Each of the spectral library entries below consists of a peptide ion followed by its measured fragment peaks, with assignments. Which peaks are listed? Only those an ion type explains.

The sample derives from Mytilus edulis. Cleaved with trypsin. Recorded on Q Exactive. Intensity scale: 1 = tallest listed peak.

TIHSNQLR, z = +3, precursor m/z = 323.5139
617.336/0.40 y5
600.310/0.25 y5-NH3
530.304/0.07 y4
513.276/0.06 y4-NH3
425.730/0.06 y7-NH3²⁺
416.261/0.10 y3
399.235/0.28 y3-NH3
377.701/0.27 y6²⁺
369.189/0.28 y6-NH3²⁺
368.697/0.13 y6-H2O²⁺
352.200/0.06 b3
334.186/0.06 b3-H2O
288.203/0.35 y2
251.150/0.30 internal-IH
225.098/0.12 internal-HS
223.155/0.11 internal-IH-CO
197.128/0.07 b2-H2O
187.144/0.22 a2
175.119/0.64 y1
158.092/0.14 y1-NH3
112.087/0.07 imm. R-NH3
110.071/1.00 imm. H
101.071/0.14 imm. Q
87.056/0.08 imm. N
86.097/1.00 imm. L/I
84.045/0.77 imm. Q-NH3
74.061/0.62 a1
Match confidence: 99%

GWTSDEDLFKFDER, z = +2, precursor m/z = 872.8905
1501.671/0.50 y12
1484.636/0.07 y12-NH3
1483.670/0.07 y12-H2O
1441.625/0.08 b12
1400.624/0.53 y11
1382.622/0.05 y11-H2O
1313.598/0.27 y10
1198.566/0.31 y9
1180.544/0.08 y9-H2O
1069.525/0.32 y8
954.501/0.42 y7
936.488/0.15 y7-H2O
841.417/0.43 y6
751.349/0.26 y12²⁺
700.818/0.10 y11²⁺
694.350/0.40 y5
599.786/0.05 y9²⁺
566.253/0.25 y4
447.134/0.05 internal-SDED
419.187/0.12 y3
360.103/0.08 internal-DED
345.152/0.07 b3
304.160/1.00 y2
287.134/0.06 y2-NH3
245.074/0.06 internal-DE
244.107/0.40 b2
217.081/0.07 internal-DE-CO
216.113/0.31 a2
175.118/0.21 y1
159.091/0.06 imm. W
120.080/0.13 imm. F
Match confidence: 99%

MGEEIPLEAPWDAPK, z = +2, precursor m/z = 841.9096
1123.577/1.00 y10
1026.516/0.05 y9
913.443/0.09 y8
784.396/0.14 y7
713.360/0.35 y6
562.288/0.03 y10²⁺
560.235/0.04 b5
532.242/0.12 a5
470.201/0.15 internal-APWD
447.153/0.33 b4
430.228/0.05 y4
429.197/0.06 internal-GEEI
429.142/0.05 b4-H2O
419.161/0.06 a4
411.226/0.09 internal-PLEA
399.164/0.13 internal-PWD
340.186/0.04 internal-EIP
318.111/0.22 b3
316.113/0.22 internal-GEE
315.201/0.06 y3
259.091/0.12 internal-EE
244.165/0.06 y2
243.133/0.06 internal-EI
241.081/0.06 internal-EE-H2O
215.139/0.03 internal-EI-CO
211.143/0.06 internal-IP
189.069/0.11 b2
187.071/0.11 internal-GE
183.150/0.07 internal-IP-CO
147.112/0.05 y1
129.102/0.05 y1-H2O
Match confidence: 99%

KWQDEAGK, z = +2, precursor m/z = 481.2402
833.376/0.21 y7
647.299/0.09 y6
630.276/0.11 y6-NH3
629.291/0.02 y6-H2O
519.238/0.04 y5
472.728/0.04 precursor-NH3²⁺
373.135/0.03 internal-QDE
275.170/0.12 y3
204.134/0.13 y2
186.123/0.04 y2-H2O
159.092/0.12 imm. W
147.112/0.20 y1
130.086/0.17 y1-NH3
129.102/0.67 y1-H2O
102.055/0.08 imm. E
101.107/0.02 a1
101.071/0.08 imm. Q
88.039/0.03 imm. D
84.081/1.00 imm. K-NH3
84.045/0.16 imm. E-H2O
Match confidence: 99%